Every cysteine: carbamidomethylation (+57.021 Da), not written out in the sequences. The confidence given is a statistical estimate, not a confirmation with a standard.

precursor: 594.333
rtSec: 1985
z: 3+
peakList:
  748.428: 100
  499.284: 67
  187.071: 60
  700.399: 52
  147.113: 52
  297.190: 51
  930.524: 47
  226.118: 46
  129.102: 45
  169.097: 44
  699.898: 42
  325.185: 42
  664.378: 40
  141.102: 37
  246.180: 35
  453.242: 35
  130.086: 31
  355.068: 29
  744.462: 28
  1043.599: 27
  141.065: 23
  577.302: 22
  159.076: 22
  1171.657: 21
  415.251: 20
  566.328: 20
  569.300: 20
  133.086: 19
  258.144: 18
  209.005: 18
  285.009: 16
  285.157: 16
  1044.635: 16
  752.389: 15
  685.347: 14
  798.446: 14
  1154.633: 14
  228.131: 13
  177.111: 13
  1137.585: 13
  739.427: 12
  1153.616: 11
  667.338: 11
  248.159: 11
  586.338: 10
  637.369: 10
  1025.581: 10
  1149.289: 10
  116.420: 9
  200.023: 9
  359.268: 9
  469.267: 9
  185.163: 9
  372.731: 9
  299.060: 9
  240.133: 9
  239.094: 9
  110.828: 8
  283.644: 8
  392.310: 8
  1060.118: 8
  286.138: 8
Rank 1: ADVPAGVQLADKQEIVK
Confidence in the match: high, 99%
Calculated monoisotopic mass: 1779.9731 Da
Intensity explained: 68%
Cleavages seen: 11 of 16
Peptide ends: one end was not made by the enzyme
Fragment ions: 129.102 y1-H2O+, 130.086 y1-NH3+, 141.102 internal PA-CO, 147.113 y1+, 159.076 a2+, 169.097 internal PA, 187.071 b2+, 226.118 internal PAG, 246.180 y2+, 258.144 a3+, 285.157 internal GVQ, 286.138 b3+, 325.185 internal VPAG, 359.268 y3+, 372.731 y6++, 453.242 internal PAGVQ, 499.284 y14+++, 566.328 internal PAGVQL, 586.338 y10++, 664.378 y12++, 699.898 y13++, 700.399 y13++ 13C, 739.427 y14-H2O++, 744.462 y6+, 748.428 y14++, 930.524 y8+, 1025.581 y9-H2O+, 1043.599 y9+, 1154.633 y10-NH3+, 1171.657 y10+

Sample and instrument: Enzyme used for proteolysis: trypsin. Data were collected with HCD fragmentation on Q Exactive.